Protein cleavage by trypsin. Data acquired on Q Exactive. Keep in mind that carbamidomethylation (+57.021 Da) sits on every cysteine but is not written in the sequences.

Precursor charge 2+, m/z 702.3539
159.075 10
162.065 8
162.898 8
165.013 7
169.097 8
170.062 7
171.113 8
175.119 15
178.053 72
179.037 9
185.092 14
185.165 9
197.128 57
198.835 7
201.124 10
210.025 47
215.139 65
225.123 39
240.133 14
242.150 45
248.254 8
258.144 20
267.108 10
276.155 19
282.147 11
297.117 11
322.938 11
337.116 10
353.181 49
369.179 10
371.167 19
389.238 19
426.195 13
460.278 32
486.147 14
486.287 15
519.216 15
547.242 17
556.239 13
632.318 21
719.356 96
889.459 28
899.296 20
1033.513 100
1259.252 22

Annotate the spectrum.
171.113 internal-GL, 201.124 internal-LS, 215.139 a2, 225.123 b2-H2O, 242.150 internal-LQ, 258.144 y2-H2O, 276.155 y2, 353.181 b3-H2O, 389.238 y3, 460.278 y4, 632.318 y6, 719.356 y7, 889.459 y9, 1033.513 y11

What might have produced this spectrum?
ELQGSGLSGDALEK
Match confidence: 99%
Next best: -

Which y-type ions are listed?
y2, y3, y4, y6, y7, y9 and y11.

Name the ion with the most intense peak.
The annotation at m/z 1033.513 is y11, which stands for the last 11 residues (GSGLSGDALEK), charge 1+.

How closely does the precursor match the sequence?
The m/z calculates to 702.3543, so the error is -0.5 ppm.